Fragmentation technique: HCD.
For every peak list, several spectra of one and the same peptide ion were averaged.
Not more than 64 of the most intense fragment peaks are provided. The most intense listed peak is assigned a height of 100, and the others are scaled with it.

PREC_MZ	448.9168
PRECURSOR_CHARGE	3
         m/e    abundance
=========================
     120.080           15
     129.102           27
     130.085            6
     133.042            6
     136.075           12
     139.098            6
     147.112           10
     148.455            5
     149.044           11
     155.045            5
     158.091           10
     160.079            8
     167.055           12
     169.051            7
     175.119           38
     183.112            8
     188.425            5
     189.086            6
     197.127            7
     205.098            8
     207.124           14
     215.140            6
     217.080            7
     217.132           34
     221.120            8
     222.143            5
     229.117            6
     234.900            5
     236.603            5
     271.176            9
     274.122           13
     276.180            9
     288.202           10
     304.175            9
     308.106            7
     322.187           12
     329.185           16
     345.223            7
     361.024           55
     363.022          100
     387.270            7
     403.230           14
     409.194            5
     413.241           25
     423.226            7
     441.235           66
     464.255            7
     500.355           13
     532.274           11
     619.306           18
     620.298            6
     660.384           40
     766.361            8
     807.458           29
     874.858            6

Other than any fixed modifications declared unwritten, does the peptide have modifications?
Yes; carbamidomethylation on C6.

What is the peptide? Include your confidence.
RFHPFC(cam)LVLR, 99%

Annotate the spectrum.
120.080 (Imm-F), 133.042 (Imm-C(cam)), 158.091 (y1-NH3), 175.119 (y1), 221.120 (b3^2), 271.176 (y2-NH3), 276.180 (a2), 288.202 (y2), 304.175 (b2), 387.270 (y3), 413.241 (a3), 423.226 (b3-H2O), 441.235 (b3), 500.355 (y4), 660.384 (y5), 807.458 (y6)

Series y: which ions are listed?
y1, y2, y3, y4, y5 and y6.